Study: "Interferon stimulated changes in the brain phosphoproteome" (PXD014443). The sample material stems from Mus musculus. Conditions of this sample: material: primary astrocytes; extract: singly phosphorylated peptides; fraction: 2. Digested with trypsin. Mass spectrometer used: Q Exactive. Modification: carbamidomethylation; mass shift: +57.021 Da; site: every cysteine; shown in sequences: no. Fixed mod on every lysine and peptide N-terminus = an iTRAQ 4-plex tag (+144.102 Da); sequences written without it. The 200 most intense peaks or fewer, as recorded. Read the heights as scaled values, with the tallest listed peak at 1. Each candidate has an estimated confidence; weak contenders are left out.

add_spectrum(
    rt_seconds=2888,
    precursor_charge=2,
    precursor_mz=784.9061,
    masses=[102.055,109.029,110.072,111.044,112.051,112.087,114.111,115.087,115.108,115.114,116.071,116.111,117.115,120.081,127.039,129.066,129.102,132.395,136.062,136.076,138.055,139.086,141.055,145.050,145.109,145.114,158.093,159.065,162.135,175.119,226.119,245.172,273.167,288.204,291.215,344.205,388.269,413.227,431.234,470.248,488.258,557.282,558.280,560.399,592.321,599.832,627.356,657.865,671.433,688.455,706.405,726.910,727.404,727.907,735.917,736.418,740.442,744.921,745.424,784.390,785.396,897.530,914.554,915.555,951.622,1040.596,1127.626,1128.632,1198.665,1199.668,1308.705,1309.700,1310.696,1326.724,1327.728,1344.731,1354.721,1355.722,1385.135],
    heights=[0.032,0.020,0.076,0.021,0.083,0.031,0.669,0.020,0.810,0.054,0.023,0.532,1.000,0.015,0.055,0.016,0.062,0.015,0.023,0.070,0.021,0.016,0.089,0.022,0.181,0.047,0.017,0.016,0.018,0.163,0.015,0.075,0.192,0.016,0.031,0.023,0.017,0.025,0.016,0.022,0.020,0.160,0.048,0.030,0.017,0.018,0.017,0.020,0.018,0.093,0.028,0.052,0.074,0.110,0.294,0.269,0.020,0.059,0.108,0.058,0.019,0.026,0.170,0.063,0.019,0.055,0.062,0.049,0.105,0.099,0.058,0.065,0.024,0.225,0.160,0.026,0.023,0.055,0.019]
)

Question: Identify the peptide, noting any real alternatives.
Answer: {"QASGS[Phospho]PEQKIR": 0.99}

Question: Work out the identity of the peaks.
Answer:
102.055	imm(E)
112.087	imm(R-NH3)
114.111	reporter ion
115.108	reporter ion
115.114	reporter ion
116.111	reporter ion
117.115	reporter ion
145.109	tag ion
158.093	y1-NH3
175.119	y1
245.172	a1
273.167	b1
288.204	y2
344.205	b2
413.227	b3-H2O
431.234	b3
470.248	b4-H2O
488.258	b4
557.282	b5-H3PO4
558.280	b5-H3PO4 isotope
560.399	y3
592.321	b9-H3PO4 2+
599.832	y10-H3PO4 2+
627.356	PEQK internal
671.433	y4-NH3
688.455	y4
735.917	p-H3PO4 2+
736.418	p-H3PO4 2+ isotope
740.442	PEQKI internal
897.530	y6-NH3
914.554	y6
915.555	y6 isotope
1040.596	y8-H3PO4
1127.626	y9-H3PO4
1128.632	y9-H3PO4 isotope
1198.665	y10-H3PO4
1199.668	y10-H3PO4 isotope